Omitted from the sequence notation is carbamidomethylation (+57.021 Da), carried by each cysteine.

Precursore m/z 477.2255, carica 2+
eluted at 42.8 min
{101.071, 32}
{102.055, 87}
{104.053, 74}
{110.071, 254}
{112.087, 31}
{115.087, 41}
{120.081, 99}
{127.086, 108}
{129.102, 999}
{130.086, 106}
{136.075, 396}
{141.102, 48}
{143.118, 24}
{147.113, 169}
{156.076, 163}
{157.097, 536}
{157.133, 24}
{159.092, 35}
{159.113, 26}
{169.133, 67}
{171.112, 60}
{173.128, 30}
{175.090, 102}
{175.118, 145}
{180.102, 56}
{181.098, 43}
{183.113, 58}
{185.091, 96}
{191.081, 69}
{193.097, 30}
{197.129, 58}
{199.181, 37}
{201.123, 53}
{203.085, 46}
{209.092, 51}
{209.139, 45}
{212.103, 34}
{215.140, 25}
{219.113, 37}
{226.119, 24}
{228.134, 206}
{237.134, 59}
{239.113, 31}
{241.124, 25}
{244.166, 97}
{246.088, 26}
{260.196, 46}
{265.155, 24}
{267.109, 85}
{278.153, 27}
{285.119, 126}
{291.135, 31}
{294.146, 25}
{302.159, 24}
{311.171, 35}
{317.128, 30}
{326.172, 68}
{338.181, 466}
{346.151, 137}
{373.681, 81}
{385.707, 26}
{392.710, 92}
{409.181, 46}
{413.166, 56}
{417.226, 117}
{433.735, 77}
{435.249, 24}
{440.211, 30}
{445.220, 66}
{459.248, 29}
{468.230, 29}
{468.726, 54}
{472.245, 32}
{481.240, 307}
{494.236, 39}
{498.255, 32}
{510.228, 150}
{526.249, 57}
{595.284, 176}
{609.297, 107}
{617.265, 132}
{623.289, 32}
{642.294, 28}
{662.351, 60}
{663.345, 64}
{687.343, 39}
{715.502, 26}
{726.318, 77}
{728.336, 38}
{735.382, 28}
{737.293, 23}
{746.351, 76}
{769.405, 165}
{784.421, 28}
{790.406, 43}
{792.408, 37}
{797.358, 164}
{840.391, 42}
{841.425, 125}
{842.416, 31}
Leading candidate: GVAMNPVEH
Probability correct: 99%
Theoretical neutral mass: 952.4437 Da
Backbone bonds with an ion: 6 of 8
Measured neutral mass: 952.436 Da
Residues the ladder does not order: G1-V2, P6-V7
Assigned peaks: 102.055 immonium E, 104.053 immonium M, 110.071 immonium H, 129.102 a2+, 156.076 y1+, 157.097 b2+, 228.134 b3+, 241.124 y4++, 267.109 y2-H2O+, 285.119 y2+, 311.171 int. NPV, 317.128 int. AMN, 326.172 int. PVE, 440.211 int. NPVE, 481.240 y4+, 595.284 y5+, 726.318 y6+, 797.358 y7+

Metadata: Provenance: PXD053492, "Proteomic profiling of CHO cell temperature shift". This sample is of Cricetulus griseus origin. Proteolytic enzyme: trypsin. Which instrument and fragmentation? Orbitrap Eclipse and HCD.